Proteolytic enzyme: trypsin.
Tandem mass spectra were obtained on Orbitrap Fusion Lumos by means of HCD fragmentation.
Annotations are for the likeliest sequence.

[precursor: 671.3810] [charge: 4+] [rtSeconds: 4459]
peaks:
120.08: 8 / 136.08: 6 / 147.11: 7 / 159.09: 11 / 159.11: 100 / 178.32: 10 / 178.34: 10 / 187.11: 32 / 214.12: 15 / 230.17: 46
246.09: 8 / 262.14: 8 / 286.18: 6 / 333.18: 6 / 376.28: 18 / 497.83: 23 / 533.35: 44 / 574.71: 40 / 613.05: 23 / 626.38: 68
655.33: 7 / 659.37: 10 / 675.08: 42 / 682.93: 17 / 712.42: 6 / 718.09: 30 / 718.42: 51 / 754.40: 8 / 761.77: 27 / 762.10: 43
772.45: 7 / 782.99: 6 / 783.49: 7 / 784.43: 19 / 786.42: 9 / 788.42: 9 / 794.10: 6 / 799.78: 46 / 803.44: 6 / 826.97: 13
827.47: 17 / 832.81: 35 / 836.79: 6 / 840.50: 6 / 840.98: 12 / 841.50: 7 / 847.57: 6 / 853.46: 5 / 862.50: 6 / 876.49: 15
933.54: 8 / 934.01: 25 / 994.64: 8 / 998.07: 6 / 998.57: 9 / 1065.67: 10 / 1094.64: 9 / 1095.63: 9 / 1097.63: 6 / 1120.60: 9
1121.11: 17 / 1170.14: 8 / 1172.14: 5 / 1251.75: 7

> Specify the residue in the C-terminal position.
K, lysine.

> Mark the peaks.
m/z 120.08: immonium F
m/z 159.09: immonium W
m/z 159.11: a2
m/z 187.11: b2
m/z 214.12: internal VN
m/z 230.17: cleaved tag
m/z 246.09: internal NM
m/z 286.18: b3
m/z 376.28: y1
m/z 497.83: y4^2
m/z 533.35: y5^2
m/z 574.71: y8^3
m/z 613.05: y9^3
m/z 626.38: y6^2
m/z 659.37: internal WDK[TMT6plex]
m/z 675.08: y10^3
m/z 682.93: y7^2
m/z 718.09: y11^3
m/z 718.42: y11^3 iso1
m/z 761.77: y12^3
m/z 762.10: y12^3 iso1
m/z 799.78: y13^3
m/z 832.81: y14^3
m/z 847.57: y3
m/z 994.64: y4

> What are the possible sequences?
SVVNMEWDK[TMT6plex]IWAFNK[TMT6plex]K[TMT6plex]
Certainty: 99%
Not ruled out: nothing close